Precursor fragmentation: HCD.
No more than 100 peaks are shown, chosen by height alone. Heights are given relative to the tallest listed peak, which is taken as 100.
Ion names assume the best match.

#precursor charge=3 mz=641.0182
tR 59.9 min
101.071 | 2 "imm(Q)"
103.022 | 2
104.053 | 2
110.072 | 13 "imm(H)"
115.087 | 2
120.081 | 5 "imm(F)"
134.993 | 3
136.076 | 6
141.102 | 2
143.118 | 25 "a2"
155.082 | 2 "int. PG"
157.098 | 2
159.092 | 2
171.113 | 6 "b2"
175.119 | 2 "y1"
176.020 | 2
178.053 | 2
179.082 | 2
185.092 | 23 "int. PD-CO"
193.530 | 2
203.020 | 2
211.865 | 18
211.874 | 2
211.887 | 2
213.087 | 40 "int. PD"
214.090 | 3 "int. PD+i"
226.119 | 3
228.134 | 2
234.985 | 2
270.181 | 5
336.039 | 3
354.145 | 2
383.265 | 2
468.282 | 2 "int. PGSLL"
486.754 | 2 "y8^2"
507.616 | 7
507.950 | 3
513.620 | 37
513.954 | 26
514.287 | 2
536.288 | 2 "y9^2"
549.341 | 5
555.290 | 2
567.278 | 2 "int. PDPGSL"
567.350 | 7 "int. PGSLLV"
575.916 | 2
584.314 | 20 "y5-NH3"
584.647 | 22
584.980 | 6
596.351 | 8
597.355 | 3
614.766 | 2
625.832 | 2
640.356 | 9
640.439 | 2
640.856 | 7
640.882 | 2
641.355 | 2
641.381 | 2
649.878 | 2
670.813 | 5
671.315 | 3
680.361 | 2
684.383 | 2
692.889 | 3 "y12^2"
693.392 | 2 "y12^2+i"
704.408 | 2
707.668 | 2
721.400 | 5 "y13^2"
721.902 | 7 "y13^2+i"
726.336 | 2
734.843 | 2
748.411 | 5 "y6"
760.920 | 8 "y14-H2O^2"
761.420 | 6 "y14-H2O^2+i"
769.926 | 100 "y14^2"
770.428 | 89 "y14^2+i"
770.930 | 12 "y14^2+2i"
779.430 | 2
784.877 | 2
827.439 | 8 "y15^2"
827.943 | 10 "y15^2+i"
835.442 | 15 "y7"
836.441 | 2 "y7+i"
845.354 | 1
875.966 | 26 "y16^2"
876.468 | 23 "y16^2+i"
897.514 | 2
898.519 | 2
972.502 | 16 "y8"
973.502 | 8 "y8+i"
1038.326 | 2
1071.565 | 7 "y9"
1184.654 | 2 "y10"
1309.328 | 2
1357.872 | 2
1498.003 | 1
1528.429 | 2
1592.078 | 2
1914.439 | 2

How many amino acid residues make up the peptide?
The peptide is 18 residues long.

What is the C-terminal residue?
R, arginine.

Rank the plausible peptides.
GLPDPGSLLVHSFQQLGR (confidence 99%)